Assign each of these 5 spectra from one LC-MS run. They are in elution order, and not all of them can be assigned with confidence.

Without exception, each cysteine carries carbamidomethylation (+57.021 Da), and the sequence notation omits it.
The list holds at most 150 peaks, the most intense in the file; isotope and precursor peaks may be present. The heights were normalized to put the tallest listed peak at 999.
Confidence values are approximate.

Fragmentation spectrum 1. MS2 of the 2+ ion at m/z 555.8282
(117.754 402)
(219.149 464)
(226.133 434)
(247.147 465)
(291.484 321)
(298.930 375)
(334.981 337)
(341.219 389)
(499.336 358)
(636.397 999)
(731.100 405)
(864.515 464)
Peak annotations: y4 at 499.336; y5 +H at 636.397; y7 +EV at 864.515; b2 +VF at 247.147; a2 at 219.149
First choice: VFEVHVRPK - 0.90

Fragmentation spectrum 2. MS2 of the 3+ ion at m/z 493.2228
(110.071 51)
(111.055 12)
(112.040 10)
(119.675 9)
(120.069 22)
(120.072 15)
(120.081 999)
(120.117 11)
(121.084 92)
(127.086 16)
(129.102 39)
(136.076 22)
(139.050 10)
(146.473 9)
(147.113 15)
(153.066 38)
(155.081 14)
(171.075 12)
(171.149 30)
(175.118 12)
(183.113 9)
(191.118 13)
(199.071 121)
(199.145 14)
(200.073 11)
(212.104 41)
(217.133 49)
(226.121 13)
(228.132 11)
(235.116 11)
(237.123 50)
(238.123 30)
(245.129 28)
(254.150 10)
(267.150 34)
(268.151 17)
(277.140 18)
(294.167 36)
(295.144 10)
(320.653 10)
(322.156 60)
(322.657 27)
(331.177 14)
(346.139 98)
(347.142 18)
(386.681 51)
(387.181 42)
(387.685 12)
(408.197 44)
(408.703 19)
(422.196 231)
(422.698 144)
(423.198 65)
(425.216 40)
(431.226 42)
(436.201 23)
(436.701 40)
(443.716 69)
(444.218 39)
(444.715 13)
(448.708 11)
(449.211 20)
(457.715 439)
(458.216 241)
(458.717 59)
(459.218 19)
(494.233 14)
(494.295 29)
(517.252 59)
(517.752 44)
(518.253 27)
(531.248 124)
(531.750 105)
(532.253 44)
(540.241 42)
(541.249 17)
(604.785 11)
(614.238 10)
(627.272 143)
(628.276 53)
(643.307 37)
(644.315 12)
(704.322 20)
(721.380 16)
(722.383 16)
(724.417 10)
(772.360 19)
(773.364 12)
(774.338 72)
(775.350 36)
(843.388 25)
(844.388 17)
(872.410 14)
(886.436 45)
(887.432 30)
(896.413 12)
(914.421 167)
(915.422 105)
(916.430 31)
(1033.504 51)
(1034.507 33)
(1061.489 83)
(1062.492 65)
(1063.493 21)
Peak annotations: y1 +K at 147.113; y4++ +PND at 237.123; y7++ +VQD at 408.197; y8 +A at 886.436; y8++ at 443.716; y9 +F at 1033.504; y9++ at 517.252; y1-H2O at 129.102; F immonium at 120.081; F immonium M+1 at 121.084; y7++ M+1 at 408.703; y8++ M+1 at 444.218; y9++ M+1 at 517.752; y9++ M+2 at 518.253; y8 M+1 at 887.432; y9 M+1 at 1034.507
First choice: GDSGGAFAVQDPNDK - 0.90
Likely co-fragmented peptide: GGPFSDSYR (2+), giving y1 at 175.118; b3 at 212.104; y3 at 425.216; y4 at 540.241; y5 at 627.272

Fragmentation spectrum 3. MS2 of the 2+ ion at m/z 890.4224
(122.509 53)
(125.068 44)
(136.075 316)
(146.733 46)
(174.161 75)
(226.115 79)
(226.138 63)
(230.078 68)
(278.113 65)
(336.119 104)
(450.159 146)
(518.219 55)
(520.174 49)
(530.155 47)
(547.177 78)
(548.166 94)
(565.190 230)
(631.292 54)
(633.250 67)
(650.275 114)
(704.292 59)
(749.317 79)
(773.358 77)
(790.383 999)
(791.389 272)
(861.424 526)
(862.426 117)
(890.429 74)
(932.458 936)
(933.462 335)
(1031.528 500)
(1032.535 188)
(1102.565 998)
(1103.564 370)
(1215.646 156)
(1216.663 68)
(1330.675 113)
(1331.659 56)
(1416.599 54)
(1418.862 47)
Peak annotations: y8 at 790.383; y9 +A at 861.424; y10 +A at 932.458; y11 +V at 1031.528; y12 +A at 1102.565; y13 +I at 1215.646; y14 +D at 1330.675; b3 +DGY at 336.119; b4 +N at 450.159; b5 +D at 565.190; b7 +IA at 749.317; y8-NH3 at 773.358; b5-H2O at 547.177; b5-NH3 at 548.166; internal-ND at 230.078; internal-YN at 278.113; Y immonium at 136.075; y8 M+1 at 791.389; y9 M+1 at 862.426; y10 M+1 at 933.462; y11 M+1 at 1032.535; y12 M+1 at 1103.564
First choice: DGYNDIAVAAPYGGPSGR - 0.90

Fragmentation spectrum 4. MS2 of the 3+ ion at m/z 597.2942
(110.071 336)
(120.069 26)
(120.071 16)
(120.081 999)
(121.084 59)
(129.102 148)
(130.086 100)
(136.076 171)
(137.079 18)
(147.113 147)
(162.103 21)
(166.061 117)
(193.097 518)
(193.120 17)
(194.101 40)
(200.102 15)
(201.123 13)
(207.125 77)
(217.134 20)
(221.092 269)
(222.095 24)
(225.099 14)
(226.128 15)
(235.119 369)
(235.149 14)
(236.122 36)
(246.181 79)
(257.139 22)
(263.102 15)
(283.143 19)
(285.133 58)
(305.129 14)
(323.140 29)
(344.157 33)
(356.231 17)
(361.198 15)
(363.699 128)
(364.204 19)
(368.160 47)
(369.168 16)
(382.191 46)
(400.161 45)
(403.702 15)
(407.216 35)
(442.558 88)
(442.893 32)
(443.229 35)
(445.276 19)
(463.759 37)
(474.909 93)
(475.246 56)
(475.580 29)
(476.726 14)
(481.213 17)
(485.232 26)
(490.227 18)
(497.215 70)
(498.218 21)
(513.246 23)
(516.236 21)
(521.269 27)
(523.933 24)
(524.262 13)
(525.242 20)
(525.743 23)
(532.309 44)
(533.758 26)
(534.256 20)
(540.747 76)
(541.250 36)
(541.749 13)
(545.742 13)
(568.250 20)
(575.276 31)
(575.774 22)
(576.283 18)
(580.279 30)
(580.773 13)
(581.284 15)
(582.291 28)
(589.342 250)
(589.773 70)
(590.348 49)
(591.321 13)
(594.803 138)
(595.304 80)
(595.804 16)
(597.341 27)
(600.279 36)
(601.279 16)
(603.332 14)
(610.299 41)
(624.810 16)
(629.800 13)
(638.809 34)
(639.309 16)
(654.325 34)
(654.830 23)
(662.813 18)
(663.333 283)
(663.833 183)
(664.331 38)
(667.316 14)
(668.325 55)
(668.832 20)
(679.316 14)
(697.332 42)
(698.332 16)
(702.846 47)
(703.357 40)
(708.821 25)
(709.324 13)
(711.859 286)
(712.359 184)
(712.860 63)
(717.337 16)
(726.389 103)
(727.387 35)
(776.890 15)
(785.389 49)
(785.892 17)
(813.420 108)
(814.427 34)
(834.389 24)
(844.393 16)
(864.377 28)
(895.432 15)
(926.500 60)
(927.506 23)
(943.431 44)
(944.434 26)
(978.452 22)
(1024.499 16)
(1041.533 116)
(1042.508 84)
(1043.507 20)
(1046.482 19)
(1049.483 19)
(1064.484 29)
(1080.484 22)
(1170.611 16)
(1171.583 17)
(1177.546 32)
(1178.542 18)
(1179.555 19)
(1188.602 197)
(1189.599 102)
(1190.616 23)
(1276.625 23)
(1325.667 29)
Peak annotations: y1 +K at 147.113; y6++ at 368.160; y9 +SIE at 1064.484; y11 +LV at 1276.625; y11++ at 638.809; y12++ +Q at 702.846; b7 at 726.389; b7++ at 363.699; b8 +S at 813.420; b8++ at 407.216; b9 +I at 926.500; b9++ at 463.759; y1-H2O at 129.102; y1-NH3 at 130.086; y9-H2O at 1046.482; y11-H2O++ at 629.800; b5-NH3 at 497.215; b6-NH3 at 610.299; p++ at 895.432; b7++ M+1 at 364.204; b5-NH3 M+1 at 498.218; y11++ M+1 at 639.309; b7 M+1 at 727.387; b8 M+1 at 814.427; b9 M+1 at 927.506
First choice: RDGGQLVSIESEDEQK - 0.90

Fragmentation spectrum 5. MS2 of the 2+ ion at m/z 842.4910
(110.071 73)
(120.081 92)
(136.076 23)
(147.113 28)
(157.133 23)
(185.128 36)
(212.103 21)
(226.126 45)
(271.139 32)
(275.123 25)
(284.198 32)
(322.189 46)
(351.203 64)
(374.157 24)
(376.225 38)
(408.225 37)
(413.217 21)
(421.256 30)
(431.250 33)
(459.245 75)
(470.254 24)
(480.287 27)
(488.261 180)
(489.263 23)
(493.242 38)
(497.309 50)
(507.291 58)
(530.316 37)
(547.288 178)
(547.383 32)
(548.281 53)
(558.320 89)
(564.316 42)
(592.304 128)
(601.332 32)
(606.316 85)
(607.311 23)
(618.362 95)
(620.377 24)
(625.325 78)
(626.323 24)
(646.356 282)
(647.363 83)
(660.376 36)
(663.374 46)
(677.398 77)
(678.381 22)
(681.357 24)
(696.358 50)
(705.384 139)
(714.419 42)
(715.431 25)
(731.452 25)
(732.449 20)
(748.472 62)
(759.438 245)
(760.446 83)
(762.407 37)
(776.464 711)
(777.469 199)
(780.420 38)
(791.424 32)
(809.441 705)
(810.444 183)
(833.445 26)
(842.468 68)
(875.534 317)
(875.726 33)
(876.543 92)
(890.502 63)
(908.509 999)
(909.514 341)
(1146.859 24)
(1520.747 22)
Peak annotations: y1 +K at 147.113; y5 at 564.316; y6 +I at 677.398; y7 +V at 776.464; b3 +HAL at 322.189; b8 at 908.509; y5-NH3 at 547.288; y6-NH3 at 660.376; y7-NH3 at 759.438; y9-NH3++ at 480.287; b8-H2O at 890.502; internal-AL-CO at 157.133; internal-AL at 185.128; H immonium at 110.071; F immonium at 120.081; y7-NH3 M+1 at 760.446; y7 M+1 at 777.469; b8 M+1 at 909.514
First choice: HALSIWLSVIVFGNK - 0.50

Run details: The material is from Homo sapiens. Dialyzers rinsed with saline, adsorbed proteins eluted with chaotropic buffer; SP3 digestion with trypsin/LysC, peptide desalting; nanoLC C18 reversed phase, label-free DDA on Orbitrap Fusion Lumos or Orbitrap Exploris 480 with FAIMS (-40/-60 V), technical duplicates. Conditions of this sample: material: hemodialysis membrane eluate; clinical group: end stage renal disease; treatment: hemodialysis; extract: chaotropic buffer elution; time: day 9; method: Orbitrap Exploris 480 with FAIMS. The protease here was trypsin. Fragmentation: HCD.